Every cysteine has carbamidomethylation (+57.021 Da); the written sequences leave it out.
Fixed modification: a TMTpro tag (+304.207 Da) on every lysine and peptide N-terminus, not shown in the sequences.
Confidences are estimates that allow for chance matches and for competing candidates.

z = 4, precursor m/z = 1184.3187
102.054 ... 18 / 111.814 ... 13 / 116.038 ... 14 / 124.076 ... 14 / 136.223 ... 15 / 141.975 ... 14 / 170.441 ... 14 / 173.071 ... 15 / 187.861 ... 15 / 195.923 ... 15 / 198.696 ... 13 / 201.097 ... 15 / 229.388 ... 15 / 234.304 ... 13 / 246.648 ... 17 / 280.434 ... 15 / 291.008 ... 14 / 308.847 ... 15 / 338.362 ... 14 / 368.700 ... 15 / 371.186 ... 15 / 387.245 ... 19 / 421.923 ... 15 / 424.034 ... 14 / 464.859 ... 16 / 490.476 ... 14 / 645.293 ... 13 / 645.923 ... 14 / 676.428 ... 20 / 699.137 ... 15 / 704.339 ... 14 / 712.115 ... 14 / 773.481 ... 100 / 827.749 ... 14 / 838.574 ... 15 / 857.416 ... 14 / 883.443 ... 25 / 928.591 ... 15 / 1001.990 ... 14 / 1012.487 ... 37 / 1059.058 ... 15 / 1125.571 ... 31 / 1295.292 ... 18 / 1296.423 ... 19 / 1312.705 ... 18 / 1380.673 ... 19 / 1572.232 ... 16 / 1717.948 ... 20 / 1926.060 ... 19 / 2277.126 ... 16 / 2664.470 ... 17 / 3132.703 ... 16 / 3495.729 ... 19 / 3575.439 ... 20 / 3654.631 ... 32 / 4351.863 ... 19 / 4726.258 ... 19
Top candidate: AYSQEEITQGFEETGDTLY(+79.97)APYSTHFQLQNQPPQK (0.40); AYSQEEITQGFEETGDTLYAPY(+79.97)STHFQLQNQPPQK (0.05); anything else (0.55)
Precursor neutral mass: 4733.246 Da
Ion assignments (top candidate):
102.054 ... 18 immonium E / 111.814 ... 13 ? / 116.038 ... 14 ? / 124.076 ... 14 ? / 136.223 ... 15 ? / 141.975 ... 14 ? / 170.441 ... 14 ? / 173.071 ... 15 ? / 187.861 ... 15 ? / 195.923 ... 15 ? / 198.696 ... 13 ? / 201.097 ... 15 ? / 229.388 ... 15 ? / 234.304 ... 13 ? / 246.648 ... 17 ? / 280.434 ... 15 ? / 291.008 ... 14 ? / 308.847 ... 15 ? / 338.362 ... 14 ? / 368.700 ... 15 ? / 371.186 ... 15 ? / 387.245 ... 19 y4++ / 421.923 ... 15 ? / 424.034 ... 14 ? / 464.859 ... 16 ? / 490.476 ... 14 ? / 645.293 ... 13 ? / 645.923 ... 14 ? / 676.428 ... 20 y3 / 699.137 ... 15 ? / 704.339 ... 14 ? / 712.115 ... 14 ? / 773.481 ... 100 y4 / 827.749 ... 14 ? / 838.574 ... 15 ? / 857.416 ... 14 ? / 883.443 ... 25 b5 / 928.591 ... 15 ? / 1001.990 ... 14 ? / 1012.487 ... 37 b6 / 1059.058 ... 15 y15++ / 1125.571 ... 31 b7 / 1295.292 ... 18 ? / 1296.423 ... 19 ? / 1312.705 ... 18 ? / 1380.673 ... 19 y20++ / 1572.232 ... 16 ? / 1717.948 ... 20 ? / 1926.060 ... 19 ? / 2277.126 ... 16 ? / 2664.470 ... 17 ? / 3132.703 ... 16 ? / 3495.729 ... 19 ? / 3575.439 ... 20 ? / 3654.631 ... 32 ? / 4351.863 ... 19 ? / 4726.258 ... 19 ?

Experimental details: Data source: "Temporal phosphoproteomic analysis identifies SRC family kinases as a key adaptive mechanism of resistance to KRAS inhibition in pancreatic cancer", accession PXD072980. Origin (species): Homo sapiens. The sample: strain: SU.86.86; material: pancreatic cancer cells. The sample was digested using trypsin. Spectra from Orbitrap Exploris 480, fragmentation method HCD.